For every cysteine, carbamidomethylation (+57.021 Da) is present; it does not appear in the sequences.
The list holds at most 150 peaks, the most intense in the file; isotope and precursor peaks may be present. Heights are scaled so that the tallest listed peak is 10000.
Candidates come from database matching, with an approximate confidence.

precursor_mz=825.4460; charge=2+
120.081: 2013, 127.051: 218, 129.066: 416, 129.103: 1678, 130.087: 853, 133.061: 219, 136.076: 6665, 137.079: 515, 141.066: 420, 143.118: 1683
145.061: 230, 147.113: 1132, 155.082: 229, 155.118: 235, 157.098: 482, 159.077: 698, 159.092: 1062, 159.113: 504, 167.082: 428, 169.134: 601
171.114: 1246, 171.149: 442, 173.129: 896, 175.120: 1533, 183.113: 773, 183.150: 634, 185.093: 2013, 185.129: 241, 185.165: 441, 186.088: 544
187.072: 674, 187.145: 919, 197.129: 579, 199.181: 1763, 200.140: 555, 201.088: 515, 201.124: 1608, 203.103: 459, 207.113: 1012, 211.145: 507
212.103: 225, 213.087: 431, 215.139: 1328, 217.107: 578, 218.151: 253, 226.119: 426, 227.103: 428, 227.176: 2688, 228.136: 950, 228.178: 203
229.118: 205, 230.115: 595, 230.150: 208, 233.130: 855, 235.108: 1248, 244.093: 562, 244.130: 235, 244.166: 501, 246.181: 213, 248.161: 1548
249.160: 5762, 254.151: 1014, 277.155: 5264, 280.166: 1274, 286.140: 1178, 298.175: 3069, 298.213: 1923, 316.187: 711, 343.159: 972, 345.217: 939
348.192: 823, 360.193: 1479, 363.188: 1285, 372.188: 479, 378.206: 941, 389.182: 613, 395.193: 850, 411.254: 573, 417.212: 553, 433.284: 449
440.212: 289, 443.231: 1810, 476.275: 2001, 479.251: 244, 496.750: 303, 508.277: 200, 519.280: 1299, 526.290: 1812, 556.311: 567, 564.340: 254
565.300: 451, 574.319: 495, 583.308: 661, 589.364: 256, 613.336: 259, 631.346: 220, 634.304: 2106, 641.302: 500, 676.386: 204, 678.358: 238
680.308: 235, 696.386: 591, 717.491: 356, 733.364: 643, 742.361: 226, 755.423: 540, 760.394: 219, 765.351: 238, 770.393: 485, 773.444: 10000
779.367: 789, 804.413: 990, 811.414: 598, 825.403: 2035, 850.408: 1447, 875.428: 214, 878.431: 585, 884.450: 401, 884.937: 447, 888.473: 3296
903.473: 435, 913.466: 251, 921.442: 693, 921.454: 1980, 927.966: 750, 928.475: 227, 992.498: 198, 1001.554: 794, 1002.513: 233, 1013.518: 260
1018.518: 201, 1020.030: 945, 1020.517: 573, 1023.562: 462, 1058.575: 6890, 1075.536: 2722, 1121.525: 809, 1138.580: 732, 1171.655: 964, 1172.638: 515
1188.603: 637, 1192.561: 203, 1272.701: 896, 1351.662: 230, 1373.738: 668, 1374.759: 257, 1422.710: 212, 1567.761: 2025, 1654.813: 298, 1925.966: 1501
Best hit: YLTTLGIDPSILDTK, 0.90
Mods: none | Formula: C75H124N16O25 | Monoisotopic mass: 1648.8924 Da | Mass error: -9.0 ppm | Matched intensity: 42% | Protein match: Exocyst complex component Sec3 PIP2-binding N-terminal domain-containing protein (SMACR_00690, A0A8S8ZXZ4) | Residues: 633-647 | Protein's organism: Sordaria macrospora
Explained peaks: 129.103 -> y1-H2O, 130.087 -> y1-NH3, 136.076 -> Y immonium, 137.079 -> Y immonium isotope, 147.113 -> y1, 230.150 -> y2-H2O, 248.161 -> y2, 249.160 -> a2, 277.155 -> b2, 280.166 -> PSI-H2O internal, 286.140 -> GID internal, 298.175 -> PSI internal, 316.187 -> LTT internal, 360.193 -> b3-H2O, 363.188 -> y3, 378.206 -> b3, 476.275 -> y4, 479.251 -> b4, 526.290 -> PSILD internal, 574.319 -> b5-H2O, 589.364 -> y5, 631.346 -> b6-H2O, 676.386 -> y6, 755.423 -> y7-H2O, 773.444 -> y7, 888.473 -> y8, 1001.554 -> y9, 1058.575 -> y10, 1171.655 -> y11, 1272.701 -> y12

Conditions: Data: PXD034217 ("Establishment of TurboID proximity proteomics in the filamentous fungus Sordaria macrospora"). In terms of species, the sample is from Sordaria macrospora. Sample conditions: material: mycelium; medium: Sordaria Westergaard's medium with 50 nM biotin and 40 mg/L arginine; time: 4 days growth; treatment: biotin boost 10 µM, 30 min; extract: biotin affinity purification (Strep-Tactin). Enzyme: trypsin. Instrument for these spectra: Q Exactive HF. Fragment peaks have been charge-reduced to 1+ wherever their charge could be determined.